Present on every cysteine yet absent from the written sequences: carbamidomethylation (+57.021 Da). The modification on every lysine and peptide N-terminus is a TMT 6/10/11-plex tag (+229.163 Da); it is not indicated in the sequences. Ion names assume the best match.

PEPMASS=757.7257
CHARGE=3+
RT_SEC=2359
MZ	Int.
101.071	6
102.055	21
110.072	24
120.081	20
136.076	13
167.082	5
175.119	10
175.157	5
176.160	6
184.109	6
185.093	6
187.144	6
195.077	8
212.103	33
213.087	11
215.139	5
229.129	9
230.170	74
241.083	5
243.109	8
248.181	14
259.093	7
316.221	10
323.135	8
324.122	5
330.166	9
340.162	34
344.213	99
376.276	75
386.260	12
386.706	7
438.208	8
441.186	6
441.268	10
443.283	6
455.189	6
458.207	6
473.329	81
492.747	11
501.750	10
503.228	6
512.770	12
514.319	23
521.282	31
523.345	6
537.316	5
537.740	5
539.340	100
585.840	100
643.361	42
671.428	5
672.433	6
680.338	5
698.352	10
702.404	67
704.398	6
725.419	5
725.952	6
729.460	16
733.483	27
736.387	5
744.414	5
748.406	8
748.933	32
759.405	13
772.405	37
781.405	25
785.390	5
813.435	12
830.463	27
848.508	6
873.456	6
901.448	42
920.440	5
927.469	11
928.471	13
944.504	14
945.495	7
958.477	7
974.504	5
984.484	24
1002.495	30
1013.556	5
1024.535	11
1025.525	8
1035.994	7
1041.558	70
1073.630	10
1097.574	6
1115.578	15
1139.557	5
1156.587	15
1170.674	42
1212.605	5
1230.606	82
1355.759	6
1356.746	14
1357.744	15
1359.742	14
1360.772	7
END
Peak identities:
- 376.276: y(1)+
- 539.340: y(2)+
- 702.404: y(3)+
- 830.463: y(4)+
- 944.504: y(5)+
- 1041.558: y(6)+
- 521.282: y(6)++
- 1156.587: y(7)+
- 386.260: b(2)+
- 443.283: b(3)+
- 514.319: b(4)+
- 643.361: b(5)+
- 772.405: b(6)+
- 901.448: b(7)+
- 1002.495: b(8)+
- 1115.578: b(9)+
- 1230.606: b(10)+
- 813.435: y(4)-NH3+
- 1024.535: y(6)-NH3+
- 512.770: y(6)-NH3++
- 1139.557: y(7)-NH3+
- 984.484: b(8)-H2O+
- 1097.574: b(9)-H2O+
- 1212.605: b(10)-H2O+
- 744.414: a(6)+
- 873.456: a(7)+
- 974.504: a(8)+
- 184.109: int(PN-CO)
- 185.093: int(DP-CO)
- 187.144: int(TL-CO)
- 212.103: int(PN)
- 213.087: int(DP)
- 215.139: int(TL)
- 241.083: int(EE-H2O)
- 243.109: int(NQ)
- 259.093: int(EE)
- 330.166: int(TLD)
- 340.162: int(PNQ)
- 455.189: int(DPNQ)
- 503.228: int(PNQY)
- 101.071: imm Q
- 102.055: imm E
- 136.076: imm Y
- 230.170: tag ion
Peptide call: GVGAEEETLDPNQYYK
Chance of being right: 99%
PTMs: only the fixed ones
Formula: C95[13C]8H157N21[15N]2O34
Intensity explained: 56%
Bond coverage: 14 of 15
Residues whose order the peaks leave open: G1-V2

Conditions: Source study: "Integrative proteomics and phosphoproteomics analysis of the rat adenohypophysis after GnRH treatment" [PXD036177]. Sample origin: Rattus norvegicus. Conditions of this sample: material: adenohypophysis; multiplexed conditions: negative control and GnRH (gonadorelin) treated. Enzyme: trypsin. These are HCD spectra acquired on Q Exactive HF.